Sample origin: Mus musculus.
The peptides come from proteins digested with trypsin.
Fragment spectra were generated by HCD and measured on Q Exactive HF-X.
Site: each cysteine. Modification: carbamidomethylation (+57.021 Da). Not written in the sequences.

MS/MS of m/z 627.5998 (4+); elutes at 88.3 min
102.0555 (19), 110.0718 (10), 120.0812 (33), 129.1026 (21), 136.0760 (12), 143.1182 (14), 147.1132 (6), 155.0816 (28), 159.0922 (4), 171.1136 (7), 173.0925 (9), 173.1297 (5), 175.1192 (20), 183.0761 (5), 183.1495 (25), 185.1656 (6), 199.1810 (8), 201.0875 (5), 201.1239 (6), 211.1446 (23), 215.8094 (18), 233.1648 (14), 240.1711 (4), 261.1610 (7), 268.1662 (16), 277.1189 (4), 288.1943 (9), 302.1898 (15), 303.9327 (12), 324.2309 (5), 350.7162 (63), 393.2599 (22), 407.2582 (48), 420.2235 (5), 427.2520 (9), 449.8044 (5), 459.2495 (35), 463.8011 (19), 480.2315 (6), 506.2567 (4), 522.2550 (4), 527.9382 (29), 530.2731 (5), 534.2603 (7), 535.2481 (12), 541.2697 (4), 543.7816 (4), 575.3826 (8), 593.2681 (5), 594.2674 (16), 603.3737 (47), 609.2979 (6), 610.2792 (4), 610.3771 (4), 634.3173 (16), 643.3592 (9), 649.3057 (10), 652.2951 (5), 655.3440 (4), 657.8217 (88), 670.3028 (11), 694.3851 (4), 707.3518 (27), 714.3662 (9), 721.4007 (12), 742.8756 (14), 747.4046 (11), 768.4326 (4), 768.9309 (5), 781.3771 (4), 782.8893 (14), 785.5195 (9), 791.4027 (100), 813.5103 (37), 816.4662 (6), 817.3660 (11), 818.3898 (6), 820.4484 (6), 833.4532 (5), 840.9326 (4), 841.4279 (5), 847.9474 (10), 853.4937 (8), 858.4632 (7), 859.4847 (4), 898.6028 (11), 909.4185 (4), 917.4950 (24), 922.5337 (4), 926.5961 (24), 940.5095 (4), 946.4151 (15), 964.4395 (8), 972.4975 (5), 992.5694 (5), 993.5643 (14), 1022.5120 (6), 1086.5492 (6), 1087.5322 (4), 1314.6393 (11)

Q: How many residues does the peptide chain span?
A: Length: 22 residues.

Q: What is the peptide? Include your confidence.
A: HRIPVPILPGLPMNNHGNYIVR (confidence 99%)

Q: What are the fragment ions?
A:
110.0718 imm H
136.0760 imm Y
143.1182 internal GL-CO
155.0816 internal PG
171.1136 internal GL
175.1192 y1
183.1495 internal IP-CO
211.1446 internal IP
268.1662 internal LPG
302.1898 b5++
324.2309 internal PIL
350.7162 b6++
463.8011 b8++
527.9382 y14+++
543.7816 y9++
575.3826 a5
603.3737 b5
609.2979 y10++
649.3057 y11-NH3++
657.8217 y11++
714.3662 y12++
721.4007 y6
742.8756 y13++
782.8893 y14-NH3++
785.5195 a7
791.4027 y14++
813.5103 b7
816.4662 b15-H2O++
841.4279 y7-NH3
847.9474 y15++
858.4632 y7
898.6028 a8
926.5961 b8
972.4975 y8
1086.5492 y9
1314.6393 y11
Further peaks fit a co-eluting peptide: EATEKEFEPLLNWM(+15.99)K (3+), giving y1 147.1132, b2 201.0875, y3 480.2315, y4 594.2674, y5 707.3518, y7 917.4950